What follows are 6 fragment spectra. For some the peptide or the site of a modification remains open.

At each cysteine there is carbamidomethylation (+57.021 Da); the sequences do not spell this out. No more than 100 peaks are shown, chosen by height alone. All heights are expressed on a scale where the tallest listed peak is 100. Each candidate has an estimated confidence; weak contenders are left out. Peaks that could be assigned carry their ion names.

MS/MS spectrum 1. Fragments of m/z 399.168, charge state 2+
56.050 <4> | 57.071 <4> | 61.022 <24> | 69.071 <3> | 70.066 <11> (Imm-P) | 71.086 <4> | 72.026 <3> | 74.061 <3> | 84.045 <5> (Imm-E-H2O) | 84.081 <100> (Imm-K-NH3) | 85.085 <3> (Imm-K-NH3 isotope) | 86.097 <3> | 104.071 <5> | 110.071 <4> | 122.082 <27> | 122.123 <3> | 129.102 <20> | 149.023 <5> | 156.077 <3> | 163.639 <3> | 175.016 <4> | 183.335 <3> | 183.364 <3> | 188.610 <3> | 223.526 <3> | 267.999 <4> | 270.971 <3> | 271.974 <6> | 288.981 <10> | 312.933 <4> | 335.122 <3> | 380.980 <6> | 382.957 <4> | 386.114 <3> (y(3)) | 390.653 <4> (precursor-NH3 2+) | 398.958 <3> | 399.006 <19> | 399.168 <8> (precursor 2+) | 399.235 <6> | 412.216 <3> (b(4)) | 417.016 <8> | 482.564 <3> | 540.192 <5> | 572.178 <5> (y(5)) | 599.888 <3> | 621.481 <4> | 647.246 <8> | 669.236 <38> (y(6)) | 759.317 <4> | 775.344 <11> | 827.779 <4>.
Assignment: KPGESEE and a sodium ion in place of a proton (+21.982 Da), position not fixed by the fragments
How sure: 0.90

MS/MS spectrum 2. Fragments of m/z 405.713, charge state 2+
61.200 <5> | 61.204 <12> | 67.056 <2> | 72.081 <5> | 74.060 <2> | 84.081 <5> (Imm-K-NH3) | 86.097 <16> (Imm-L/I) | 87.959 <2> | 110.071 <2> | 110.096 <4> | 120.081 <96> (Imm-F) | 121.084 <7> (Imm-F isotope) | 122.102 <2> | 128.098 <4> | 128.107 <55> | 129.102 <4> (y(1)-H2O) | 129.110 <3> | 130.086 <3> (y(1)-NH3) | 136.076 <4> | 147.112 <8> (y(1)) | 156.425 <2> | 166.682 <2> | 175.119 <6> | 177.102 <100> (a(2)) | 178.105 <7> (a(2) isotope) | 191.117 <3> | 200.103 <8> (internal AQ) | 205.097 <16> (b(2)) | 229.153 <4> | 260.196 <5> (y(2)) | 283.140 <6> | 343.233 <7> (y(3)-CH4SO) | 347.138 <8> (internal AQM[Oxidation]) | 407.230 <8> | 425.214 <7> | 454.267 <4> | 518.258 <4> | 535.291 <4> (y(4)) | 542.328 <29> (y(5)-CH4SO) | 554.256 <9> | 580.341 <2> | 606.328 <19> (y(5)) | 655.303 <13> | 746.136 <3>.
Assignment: GFAQM[Oxidation]LK
How sure: 0.70

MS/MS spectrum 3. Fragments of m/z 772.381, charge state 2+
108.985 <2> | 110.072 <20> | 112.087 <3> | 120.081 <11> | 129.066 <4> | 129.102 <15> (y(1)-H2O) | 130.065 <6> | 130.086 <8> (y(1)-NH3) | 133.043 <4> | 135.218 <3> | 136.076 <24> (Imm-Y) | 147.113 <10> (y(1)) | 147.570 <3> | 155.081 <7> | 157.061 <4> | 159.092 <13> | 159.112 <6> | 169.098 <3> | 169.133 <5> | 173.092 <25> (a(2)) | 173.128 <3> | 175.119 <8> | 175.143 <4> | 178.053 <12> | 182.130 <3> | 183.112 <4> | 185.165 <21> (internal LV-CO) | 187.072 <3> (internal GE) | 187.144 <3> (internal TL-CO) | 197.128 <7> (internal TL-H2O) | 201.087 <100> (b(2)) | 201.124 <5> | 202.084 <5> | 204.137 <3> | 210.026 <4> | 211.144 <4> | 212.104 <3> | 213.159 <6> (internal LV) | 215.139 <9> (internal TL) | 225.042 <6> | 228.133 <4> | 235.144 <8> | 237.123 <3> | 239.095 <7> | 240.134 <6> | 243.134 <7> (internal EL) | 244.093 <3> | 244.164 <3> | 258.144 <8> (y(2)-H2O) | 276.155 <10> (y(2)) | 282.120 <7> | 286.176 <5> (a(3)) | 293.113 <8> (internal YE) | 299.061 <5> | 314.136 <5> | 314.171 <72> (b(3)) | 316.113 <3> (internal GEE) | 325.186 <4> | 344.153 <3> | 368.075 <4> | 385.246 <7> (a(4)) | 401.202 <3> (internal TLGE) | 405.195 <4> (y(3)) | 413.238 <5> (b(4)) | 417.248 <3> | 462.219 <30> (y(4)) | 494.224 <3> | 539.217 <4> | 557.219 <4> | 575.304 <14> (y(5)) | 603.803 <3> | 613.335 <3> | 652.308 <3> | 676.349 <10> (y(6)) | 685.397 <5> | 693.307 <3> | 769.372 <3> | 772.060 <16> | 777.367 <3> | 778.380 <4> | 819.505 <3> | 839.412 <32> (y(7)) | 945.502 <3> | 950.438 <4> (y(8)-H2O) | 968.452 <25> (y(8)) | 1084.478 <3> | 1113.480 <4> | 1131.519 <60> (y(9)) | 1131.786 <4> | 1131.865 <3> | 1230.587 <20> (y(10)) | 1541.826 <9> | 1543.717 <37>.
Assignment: AELVYEYTLGEEK
How sure: 0.99

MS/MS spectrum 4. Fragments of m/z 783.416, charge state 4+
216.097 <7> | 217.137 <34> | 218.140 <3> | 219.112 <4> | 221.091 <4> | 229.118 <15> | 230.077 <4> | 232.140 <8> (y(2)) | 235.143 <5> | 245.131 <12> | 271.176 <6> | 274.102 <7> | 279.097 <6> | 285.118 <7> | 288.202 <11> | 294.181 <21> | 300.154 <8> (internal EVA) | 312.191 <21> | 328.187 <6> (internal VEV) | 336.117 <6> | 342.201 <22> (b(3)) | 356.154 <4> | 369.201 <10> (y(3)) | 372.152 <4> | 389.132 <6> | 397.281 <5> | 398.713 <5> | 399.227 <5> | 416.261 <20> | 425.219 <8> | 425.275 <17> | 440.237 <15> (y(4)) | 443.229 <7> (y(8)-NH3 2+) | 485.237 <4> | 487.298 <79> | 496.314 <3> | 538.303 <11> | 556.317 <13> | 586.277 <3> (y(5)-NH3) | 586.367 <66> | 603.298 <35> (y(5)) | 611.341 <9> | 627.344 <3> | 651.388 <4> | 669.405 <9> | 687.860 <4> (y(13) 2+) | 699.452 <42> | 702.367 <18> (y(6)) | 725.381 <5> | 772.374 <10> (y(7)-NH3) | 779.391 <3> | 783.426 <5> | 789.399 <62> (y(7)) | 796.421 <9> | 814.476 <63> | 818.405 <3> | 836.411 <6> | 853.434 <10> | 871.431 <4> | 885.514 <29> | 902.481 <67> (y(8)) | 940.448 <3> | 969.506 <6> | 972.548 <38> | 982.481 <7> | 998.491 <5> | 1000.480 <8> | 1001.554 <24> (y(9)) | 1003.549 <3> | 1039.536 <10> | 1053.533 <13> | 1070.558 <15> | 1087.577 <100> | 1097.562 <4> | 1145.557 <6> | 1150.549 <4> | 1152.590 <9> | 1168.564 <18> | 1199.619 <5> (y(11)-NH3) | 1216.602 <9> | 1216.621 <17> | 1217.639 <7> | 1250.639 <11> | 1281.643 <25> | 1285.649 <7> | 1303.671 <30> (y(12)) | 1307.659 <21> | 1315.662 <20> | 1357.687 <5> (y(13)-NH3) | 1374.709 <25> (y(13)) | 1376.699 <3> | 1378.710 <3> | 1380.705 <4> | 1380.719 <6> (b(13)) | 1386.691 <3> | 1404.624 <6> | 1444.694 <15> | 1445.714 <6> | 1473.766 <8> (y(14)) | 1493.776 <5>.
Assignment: LVEVAFESLHSPALYVASQSVLSVYAHGR isolated at M+1
How sure: 0.99

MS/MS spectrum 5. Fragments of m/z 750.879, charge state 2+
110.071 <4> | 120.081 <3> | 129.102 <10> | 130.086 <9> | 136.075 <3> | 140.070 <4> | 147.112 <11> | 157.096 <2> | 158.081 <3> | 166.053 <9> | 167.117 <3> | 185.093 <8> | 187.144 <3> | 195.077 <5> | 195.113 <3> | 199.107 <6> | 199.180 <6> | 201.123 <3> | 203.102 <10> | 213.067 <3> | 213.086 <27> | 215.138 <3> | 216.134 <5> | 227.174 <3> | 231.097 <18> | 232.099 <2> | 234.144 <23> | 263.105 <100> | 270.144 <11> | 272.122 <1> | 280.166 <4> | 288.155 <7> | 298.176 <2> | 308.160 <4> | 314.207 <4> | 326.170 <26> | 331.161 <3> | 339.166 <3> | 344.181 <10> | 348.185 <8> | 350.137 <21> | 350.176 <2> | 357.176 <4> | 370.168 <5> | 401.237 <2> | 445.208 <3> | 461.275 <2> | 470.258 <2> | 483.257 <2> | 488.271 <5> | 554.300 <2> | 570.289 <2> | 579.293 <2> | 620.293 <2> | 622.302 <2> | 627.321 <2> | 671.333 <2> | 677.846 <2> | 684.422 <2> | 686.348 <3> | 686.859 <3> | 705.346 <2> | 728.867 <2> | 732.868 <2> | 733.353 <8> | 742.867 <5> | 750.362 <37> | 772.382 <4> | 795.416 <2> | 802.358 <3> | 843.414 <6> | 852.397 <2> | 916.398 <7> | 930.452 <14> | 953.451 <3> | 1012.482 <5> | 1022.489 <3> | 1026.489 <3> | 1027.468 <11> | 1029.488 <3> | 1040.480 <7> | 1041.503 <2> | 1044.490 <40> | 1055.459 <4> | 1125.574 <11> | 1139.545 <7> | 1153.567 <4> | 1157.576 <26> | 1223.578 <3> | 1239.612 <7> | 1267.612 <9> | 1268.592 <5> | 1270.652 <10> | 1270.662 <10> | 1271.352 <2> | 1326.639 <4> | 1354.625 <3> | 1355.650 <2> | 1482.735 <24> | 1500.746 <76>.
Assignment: unidentified

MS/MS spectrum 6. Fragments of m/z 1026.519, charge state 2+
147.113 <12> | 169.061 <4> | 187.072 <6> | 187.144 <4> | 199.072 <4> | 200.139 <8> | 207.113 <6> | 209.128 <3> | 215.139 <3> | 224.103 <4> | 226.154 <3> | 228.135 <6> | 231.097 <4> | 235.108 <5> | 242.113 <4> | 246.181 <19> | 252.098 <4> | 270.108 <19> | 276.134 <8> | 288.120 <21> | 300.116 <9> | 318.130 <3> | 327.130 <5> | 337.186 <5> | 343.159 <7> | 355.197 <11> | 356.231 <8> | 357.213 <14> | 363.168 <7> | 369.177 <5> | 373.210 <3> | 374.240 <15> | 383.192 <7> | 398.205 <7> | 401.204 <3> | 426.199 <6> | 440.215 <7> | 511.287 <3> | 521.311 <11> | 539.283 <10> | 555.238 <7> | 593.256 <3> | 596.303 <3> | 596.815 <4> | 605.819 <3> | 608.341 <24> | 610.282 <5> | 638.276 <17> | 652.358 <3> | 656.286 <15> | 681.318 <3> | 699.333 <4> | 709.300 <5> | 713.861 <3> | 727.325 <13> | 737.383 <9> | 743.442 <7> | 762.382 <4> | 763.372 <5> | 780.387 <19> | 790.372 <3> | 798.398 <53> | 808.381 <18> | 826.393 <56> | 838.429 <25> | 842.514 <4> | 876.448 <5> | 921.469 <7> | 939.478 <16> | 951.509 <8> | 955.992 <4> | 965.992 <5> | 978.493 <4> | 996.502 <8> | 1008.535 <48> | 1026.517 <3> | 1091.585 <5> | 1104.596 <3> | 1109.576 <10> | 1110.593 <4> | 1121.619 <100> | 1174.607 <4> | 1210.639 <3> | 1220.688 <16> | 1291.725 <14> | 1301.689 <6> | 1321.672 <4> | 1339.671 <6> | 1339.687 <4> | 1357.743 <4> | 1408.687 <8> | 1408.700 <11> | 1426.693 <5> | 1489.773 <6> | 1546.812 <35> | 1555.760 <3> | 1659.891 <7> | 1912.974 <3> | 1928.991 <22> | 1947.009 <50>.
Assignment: no peptide assigned

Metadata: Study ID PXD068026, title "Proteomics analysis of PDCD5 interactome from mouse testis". The sample was obtained from Mus musculus. PDCD5 immunoprecipitation from testis; SDS-PAGE, in-gel reduction, alkylation and trypsin digestion; C18 StageTip cleanup; nano-LC on 25 cm C18 column, 30 min gradient; Q Exactive Plus, HCD, data-dependent acquisition. Digestion: trypsin. Which instrument? Q Exactive Plus. Fragment m/z values are singly charged equivalents where a charge could be assigned, and as recorded otherwise.